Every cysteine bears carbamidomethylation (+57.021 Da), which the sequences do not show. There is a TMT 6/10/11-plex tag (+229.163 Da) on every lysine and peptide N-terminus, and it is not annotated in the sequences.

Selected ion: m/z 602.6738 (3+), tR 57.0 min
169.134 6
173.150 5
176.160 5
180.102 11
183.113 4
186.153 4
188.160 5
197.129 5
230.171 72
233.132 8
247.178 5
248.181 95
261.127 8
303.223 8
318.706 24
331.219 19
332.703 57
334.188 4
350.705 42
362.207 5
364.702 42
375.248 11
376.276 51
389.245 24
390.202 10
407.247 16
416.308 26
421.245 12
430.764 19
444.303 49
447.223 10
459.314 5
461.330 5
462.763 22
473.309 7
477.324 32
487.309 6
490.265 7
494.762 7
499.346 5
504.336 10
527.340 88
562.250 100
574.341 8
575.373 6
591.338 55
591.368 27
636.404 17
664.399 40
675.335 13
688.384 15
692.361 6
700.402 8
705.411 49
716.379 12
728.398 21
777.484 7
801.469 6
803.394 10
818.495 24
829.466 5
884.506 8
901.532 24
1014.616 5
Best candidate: TIM(ox)HLM(ox)INNTK (prob. 0.99)
Chemical formula: C72[13C]8H138N18[15N]2O22S2
Calculated monoisotopic mass: 1804.9945 Da
Precursor error: +2.8 ppm
Share of listed intensity explained: 53%
Bonds covered: 10 of 10
Residues the ladder does not order: none
Peaks accounted for:
ion	m/z
whole tag	230.171
a1	303.223
b1	331.219
b4++	364.702
y1	376.276
a2	416.308
b5++	421.245
b2	444.303
y2-H2O	459.314
y2	477.324
b6++	494.762
b3-CH4SO	527.340
y3-NH3	574.341
b3	591.338
y3	591.368
b4-CH4SO	664.399
y4-NH3	688.384
a4	700.402
y4	705.411
b4	728.398
b5-CH4SO	777.484
y5-NH3	801.469
y5	818.495
y6-CH4SO	901.532
y7-CH4SO	1014.616

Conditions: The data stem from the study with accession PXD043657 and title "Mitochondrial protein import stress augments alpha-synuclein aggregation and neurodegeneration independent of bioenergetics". Sample from Mus musculus. Experimental condition: material: spinal cord, Triton X-100 insoluble fraction; extract: 0.5% Triton X-100 insoluble fraction. The peptides result from digestion with trypsin. MS used: Orbitrap Fusion Lumos.